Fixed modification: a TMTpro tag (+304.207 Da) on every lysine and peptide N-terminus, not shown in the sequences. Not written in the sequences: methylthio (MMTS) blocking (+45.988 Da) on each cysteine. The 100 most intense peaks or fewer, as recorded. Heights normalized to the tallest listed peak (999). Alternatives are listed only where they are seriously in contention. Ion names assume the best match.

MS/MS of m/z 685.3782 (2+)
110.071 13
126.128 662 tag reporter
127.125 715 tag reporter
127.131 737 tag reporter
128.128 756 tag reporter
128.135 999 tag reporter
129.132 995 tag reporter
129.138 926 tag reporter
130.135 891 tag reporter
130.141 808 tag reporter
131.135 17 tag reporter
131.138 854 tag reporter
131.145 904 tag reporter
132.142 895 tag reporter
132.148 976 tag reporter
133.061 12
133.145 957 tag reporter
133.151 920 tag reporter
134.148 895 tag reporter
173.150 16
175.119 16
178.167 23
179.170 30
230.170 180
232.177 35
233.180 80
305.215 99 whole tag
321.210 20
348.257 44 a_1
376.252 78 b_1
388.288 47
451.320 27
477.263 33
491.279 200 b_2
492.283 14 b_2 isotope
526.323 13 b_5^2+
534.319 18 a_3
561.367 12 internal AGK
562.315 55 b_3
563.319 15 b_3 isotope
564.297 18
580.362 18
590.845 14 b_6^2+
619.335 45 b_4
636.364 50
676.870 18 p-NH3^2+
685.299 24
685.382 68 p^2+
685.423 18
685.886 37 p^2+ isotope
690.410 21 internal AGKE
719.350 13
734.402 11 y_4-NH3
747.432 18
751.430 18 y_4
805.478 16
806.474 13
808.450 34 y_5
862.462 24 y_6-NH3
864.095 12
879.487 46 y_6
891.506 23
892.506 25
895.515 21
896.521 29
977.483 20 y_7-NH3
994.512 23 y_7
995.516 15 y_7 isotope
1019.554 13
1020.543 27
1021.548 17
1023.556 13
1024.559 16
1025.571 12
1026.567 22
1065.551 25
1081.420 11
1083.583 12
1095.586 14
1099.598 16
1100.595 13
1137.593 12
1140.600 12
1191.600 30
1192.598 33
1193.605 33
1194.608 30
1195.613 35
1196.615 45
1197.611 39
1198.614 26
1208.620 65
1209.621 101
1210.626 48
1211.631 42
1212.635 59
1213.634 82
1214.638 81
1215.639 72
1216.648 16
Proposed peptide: ADAGKEGN
Estimated probability: 99%
Modified residues: only the fixed ones
Error: -5.5 ppm
Share of listed intensity explained: 89%
Backbone bonds with an ion: 6 of 7
Source protein: Non-histone chromosomal protein HMG-17 (HMGN2, P05204)
Taxon: Homo sapiens
Neutral mass: 1368.742 Da

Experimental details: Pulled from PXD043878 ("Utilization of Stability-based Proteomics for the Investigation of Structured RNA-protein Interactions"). The sample was obtained from Homo sapiens. Sample conditions: strain: LNCaP; material: nuclear lysate. Proteolysis: trypsin. The measurements used Orbitrap Exploris 480 as the mass spectrometer and HCD for fragmentation.